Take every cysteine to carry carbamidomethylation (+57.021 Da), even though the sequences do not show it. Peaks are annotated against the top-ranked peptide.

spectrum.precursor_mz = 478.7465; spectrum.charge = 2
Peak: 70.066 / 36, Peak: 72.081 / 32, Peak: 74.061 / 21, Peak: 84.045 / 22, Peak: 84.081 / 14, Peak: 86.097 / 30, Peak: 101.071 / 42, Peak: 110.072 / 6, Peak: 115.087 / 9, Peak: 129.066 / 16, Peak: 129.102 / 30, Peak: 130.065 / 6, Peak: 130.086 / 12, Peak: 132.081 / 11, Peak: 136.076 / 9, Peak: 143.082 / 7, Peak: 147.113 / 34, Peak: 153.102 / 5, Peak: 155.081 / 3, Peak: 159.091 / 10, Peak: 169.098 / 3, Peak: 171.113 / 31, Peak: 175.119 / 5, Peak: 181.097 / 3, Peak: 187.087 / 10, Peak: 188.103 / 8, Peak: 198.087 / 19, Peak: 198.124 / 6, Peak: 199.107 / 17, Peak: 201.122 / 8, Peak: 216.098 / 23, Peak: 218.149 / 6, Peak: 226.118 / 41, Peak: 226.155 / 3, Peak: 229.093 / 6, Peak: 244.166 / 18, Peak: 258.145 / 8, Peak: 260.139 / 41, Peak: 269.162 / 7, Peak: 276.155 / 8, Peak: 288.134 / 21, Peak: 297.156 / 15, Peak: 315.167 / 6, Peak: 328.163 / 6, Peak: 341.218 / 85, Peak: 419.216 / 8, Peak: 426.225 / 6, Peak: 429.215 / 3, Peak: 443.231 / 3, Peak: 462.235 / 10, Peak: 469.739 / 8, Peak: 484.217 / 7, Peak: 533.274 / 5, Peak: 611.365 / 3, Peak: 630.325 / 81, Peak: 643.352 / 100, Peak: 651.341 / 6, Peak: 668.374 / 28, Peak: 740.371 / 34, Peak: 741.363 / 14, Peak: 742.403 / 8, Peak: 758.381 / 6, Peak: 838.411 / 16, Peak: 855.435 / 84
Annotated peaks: 147.113 y1, 276.155 y2, 462.235 y3, 533.274 y4, 630.325 y5, 758.381 y6, 855.435 y7, 199.107 b2, 129.102 y1-18, 130.086 y1-17, 258.145 y2-18, 740.371 y6-18, 741.363 y6-17, 838.411 y7-17, 419.216 y7-18^2, 181.097 b2-18, 74.061 a1, 171.113 a2, 469.739 parent-18^2, 297.156 QPA internal, 484.217 PAWE internal, 70.066 Imm-P, 84.045 Imm-E-18, 84.081 Imm-K-17, 101.071 Imm-Q, 159.091 Imm-W
Sequences that fit:
* TPQPAWEK	0.99
Modified residues: none; Chemical formula: C44H65N11O13; Theoretical neutral mass: 955.4763 Da; Precursor error: +2.2 ppm; Order taken from the database: none

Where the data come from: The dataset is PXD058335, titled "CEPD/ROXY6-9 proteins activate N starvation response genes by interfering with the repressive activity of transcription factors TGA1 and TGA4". This one is from Arabidopsis thaliana. The sample: strain: Col-0; material: root; treatment: biotin 150 µM, 1 h; extract: streptavidin pull-down of biotinylated proteins. Digest: trypsin. The spectra were recorded on Q Exactive HF. Multiply charged fragments may be listed at their singly charged m/z, since the data were charge-deconvoluted.